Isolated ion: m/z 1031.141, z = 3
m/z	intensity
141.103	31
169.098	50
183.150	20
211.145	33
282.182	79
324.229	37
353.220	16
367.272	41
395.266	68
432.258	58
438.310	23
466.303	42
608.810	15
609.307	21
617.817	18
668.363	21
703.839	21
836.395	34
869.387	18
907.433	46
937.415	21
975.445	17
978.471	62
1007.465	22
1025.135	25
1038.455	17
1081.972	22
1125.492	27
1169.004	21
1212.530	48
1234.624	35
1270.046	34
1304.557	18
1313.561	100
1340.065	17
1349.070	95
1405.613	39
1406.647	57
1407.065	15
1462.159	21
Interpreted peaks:
ion	m/z
y(4)	432.258
y(8)	836.395
y(9) +A	907.433
y(10) +A	978.471
y(12) +QK	1234.624
y(12)(2+)	617.817
y(14)(2+) +GD	703.839
y(17)(2+) +SED	869.387
y(21)(2+)	1038.455
y(22)(2+) +S	1081.972
y(23)(2+) +S	1125.492
y(24)(2+) +S	1169.004
y(25)(2+) +S	1212.530
y(26)(2+) +D	1270.046
y(27)(2+) +S	1313.561
y(28)(2+) +A	1349.070
y(29)(2+) +L	1405.613
y(29)(3+)	937.415
y(30)(2+) +L	1462.159
b(2) +AP	169.098
b(3) +L	282.182
b(4) +L	395.266
b(5) +A	466.303
b(7) +SD	668.363
y(12)-H2O(2+)	608.810
y(12)-NH3(2+)	609.307
y(27)-H2O(2+)	1304.557
y(28)-H2O(2+)	1340.065
a(2)	141.103
a(4)	367.272
a(5)	438.310
precursor-H2O(3+)	1025.135
int(PL-CO)	183.150
int(PL)	211.145
int(PLL)	324.229
Leading candidate: APLLASDSSSSGGSHSEDGDQKAASAMDAVSR (prob. 99%)
Calculated mass: 3090.3796 Da
Share of listed intensity explained: 91%
Bonds covered: 17 of 31
Protein: Serine/threonine-protein phosphatase 6 regulatory subunit 2 (PPP6R2, O75170)
Location: 815-846
Protein's organism: Homo sapiens
Neutral mass: 3090.401 Da
Order not shown by the fragments: A1-P2, G12-H15, S16-D18, G19-D20, Q21-K22, S25-D28, A29-R32

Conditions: The sample material stems from Homo sapiens. Digestion was done with trypsin. Method used for fragmentation: HCD.